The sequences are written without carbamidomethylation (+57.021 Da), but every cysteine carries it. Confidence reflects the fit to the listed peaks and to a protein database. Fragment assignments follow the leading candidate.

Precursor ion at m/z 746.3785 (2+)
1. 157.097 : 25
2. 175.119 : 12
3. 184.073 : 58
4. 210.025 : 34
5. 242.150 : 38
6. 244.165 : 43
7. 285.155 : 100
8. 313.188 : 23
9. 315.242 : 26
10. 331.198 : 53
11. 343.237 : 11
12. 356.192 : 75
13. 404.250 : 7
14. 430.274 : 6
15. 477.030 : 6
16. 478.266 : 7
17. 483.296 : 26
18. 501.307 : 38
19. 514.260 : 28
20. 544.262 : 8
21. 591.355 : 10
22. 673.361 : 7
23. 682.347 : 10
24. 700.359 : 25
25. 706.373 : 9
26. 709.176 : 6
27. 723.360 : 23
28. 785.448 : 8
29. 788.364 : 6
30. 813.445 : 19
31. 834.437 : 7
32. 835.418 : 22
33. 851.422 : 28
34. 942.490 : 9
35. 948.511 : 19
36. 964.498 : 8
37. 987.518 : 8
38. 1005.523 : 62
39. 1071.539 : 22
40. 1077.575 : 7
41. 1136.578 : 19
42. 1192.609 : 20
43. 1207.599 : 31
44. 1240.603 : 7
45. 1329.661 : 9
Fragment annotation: 244.165 [y2], 331.198 [y3], 478.266 [y4], 591.355 [y5], 706.373 [y6], 835.418 [y7], 948.511 [y8], 1005.523 [y9], 1136.578 [y10], 1207.599 [y11], 157.097 [b1], 285.155 [b2], 356.192 [b3], 544.262 [b5], 313.188 [y3-H2O], 987.518 [y9-H2O]
Call: [+43.0058]-LQAMGLEDLFSPK
Estimated confidence: good, 90%
Competing matches: none close
Mods: carbamylation on the N-terminus; Calculated monoisotopic mass: 1490.7439 Da; Mass error: -1.0 ppm; Intensity explained: 50%; Cleavages seen: 11 of 12; Protein: Antithrombin-III (antithrombin, Q9PTA8); Protein positions: 355-367

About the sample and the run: The sample analysed here came from Salmo salar. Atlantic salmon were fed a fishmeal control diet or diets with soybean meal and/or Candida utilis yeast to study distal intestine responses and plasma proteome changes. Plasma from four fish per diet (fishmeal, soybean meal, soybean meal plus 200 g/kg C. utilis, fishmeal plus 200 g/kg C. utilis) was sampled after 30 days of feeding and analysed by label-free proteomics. Enzymatic digestion was performed using trypsin. The peptides were measured on Q Exactive.